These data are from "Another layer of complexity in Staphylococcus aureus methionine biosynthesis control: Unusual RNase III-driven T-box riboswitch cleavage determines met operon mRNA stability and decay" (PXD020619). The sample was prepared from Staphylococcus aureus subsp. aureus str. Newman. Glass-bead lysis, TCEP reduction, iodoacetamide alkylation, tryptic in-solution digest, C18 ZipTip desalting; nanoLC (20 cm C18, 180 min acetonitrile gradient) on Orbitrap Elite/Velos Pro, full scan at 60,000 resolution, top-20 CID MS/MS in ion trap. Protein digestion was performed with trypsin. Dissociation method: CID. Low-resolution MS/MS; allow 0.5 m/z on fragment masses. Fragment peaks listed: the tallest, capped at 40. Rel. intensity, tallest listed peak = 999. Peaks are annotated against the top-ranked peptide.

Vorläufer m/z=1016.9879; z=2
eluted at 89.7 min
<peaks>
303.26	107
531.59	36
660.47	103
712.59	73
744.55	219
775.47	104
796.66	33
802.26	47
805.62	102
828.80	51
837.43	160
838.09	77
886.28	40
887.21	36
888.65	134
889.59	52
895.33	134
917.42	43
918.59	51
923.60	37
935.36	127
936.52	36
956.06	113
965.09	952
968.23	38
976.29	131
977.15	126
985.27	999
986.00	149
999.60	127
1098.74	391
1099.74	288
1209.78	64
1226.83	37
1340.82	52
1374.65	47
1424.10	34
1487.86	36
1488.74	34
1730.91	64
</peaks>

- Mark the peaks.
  {"303.26": "y2 +KR", "531.59": "y4 +LD", "660.47": "y5 +E", "775.47": "y6 +D", "888.65": "y7 +L", "1098.74": "y9 +PI", "1226.83": "y10 +Q", "1340.82": "y11 +N", "1487.86": "y12 +M[Oxidation]", "744.55": "y12²⁺", "802.26": "y13²⁺ +D", "837.43": "y14²⁺ +A", "895.33": "y15²⁺ +D", "935.36": "b8", "1730.91": "b15", "1209.78": "y10-NH3", "917.42": "b8-H2O", "889.59": "y7 M+1", "936.52": "b8 M+1", "1099.74": "y9 M+1", "1488.74": "y12 M+1"}

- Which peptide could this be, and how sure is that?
  LMDADM[Oxidation]NQPILDELDKR
Estimated confidence: secure
Close rivals: none